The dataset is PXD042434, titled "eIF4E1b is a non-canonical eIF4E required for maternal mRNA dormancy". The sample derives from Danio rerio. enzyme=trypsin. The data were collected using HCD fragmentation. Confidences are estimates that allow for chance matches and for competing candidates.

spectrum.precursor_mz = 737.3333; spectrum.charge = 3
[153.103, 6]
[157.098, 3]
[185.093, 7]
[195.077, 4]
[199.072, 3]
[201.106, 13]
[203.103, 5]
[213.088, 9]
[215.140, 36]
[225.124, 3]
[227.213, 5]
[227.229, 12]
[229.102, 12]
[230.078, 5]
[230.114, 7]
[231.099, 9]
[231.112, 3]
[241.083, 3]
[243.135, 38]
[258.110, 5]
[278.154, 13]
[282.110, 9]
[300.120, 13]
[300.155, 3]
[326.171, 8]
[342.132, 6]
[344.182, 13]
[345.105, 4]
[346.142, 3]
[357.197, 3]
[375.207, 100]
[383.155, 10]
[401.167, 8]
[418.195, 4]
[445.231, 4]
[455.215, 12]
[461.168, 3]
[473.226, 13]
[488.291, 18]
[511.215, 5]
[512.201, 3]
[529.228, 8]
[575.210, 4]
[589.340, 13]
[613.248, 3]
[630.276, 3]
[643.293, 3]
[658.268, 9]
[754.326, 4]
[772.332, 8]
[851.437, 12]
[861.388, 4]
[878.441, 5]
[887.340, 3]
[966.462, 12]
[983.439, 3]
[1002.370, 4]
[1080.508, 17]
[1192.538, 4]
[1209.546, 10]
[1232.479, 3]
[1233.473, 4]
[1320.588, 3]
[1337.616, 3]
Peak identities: 157.10 is int PS-CO | 185.09 is int PS | 201.11 is int PM-CO | 203.10 is int ET-CO | 213.09 is int ET-H2O | 215.14 is a(2) | 225.12 is b(2)-H2O | 229.10 is int PM | 230.08 is int ND | 230.11 is int TQ | 231.10 is int ET | 243.14 is b(2) | 258.11 is int QE | 278.15 is y(2) | 282.11 is int PSD-H2O | 300.12 is int PSD | 326.17 is b(3)-H2O | 344.18 is b(3) | 345.11 is int NDD | 357.20 is y(3)-H2O | 375.21 is y(3) | 401.17 is int PSDT | 445.23 is a(4) | 455.22 is b(4)-H2O | 473.23 is b(4) | 488.29 is y(4) | 529.23 is int PSDTQ | 589.34 is y(5) | 658.27 is int PSDTQE | 754.33 is b(7)-H2O | 772.33 is b(7) | 851.44 is y(7) | 966.46 is y(8) | 983.44 is b(9)-H2O | 1080.51 is y(9) | 1209.55 is y(10) | 1320.59 is y(11)-NH3 | 1337.62 is y(11)
First choice: IETEPSDTQENDDFTLPMK
Reliability: 99%
Mods: none; Calculated monoisotopic mass: 2208.9733 Da; Error: +2.2 ppm; Bonds covered: 13 of 18; Protein match: Eukaryotic translation initiation factor 2 subunit 2 (eif2s2, Q6NY78); Taxon: Danio rerio; Observed mass: 2208.978 Da; Order taken from the database: I1-E2, P5-D7, D13-F14, M18-K19